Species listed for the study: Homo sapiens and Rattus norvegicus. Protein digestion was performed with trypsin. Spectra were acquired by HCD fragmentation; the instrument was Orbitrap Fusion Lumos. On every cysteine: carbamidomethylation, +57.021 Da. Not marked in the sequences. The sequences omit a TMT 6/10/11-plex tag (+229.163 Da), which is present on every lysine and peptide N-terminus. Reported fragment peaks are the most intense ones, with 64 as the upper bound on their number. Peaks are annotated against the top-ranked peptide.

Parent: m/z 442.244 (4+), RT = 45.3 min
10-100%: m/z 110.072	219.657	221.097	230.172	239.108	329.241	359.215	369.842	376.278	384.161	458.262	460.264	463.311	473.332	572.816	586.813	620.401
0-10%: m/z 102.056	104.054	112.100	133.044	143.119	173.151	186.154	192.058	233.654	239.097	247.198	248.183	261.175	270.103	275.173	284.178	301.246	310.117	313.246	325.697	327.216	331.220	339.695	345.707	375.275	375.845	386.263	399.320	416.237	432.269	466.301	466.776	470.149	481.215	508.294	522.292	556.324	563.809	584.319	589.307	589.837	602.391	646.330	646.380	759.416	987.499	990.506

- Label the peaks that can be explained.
  376.278	y(1)
230.172	cleaved tag
463.311	y(2)
586.813	b(8)++
458.262	b(6)++
359.215	b(1)
460.264	b(2)
104.054	imm(M)
102.056	imm(E)
646.330	b(4)
331.220	a(1)
522.292	b(7)++
589.307	b(3)
432.269	a(2)
327.216	internal GLR
759.416	b(5)

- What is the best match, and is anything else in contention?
  ETEGLRQEMSK
Estimated confidence: near certain

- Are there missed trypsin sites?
  1, C-terminal to R6.